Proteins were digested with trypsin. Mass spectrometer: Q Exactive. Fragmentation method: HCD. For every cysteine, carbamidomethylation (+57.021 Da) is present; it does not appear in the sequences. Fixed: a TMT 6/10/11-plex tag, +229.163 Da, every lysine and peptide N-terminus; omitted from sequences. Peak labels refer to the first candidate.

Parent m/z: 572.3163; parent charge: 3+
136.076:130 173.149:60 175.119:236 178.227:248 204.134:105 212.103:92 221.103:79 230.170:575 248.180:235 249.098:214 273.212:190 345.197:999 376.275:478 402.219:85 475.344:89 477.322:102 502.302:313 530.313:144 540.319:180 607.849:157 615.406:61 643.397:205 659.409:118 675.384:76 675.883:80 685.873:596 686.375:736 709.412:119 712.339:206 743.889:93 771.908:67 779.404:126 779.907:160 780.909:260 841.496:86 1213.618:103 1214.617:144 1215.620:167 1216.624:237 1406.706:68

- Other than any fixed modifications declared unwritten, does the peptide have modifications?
  Yes, the following: deamidation on N1.

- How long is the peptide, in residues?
  10 residues.

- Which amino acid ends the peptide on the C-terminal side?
  Arginine (R).

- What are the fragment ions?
  imm. Y 136.076, y1 175.119, intact tag 230.170, b1 345.197, b2 402.219, b5^2 502.302, b7^2 607.849, GPFK internal 659.409, y9^2 685.873, y9^2 13C 686.375, y5 712.339

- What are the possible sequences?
  N[Deamidated]GPFKPNYYR - 98%

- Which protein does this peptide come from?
  S-adenosylhomocysteine hydrolase-like protein 1 (Ahcyl1, B5DFN2), residues 473 to 482; the same sequence is also encoded elsewhere (other genes: 1).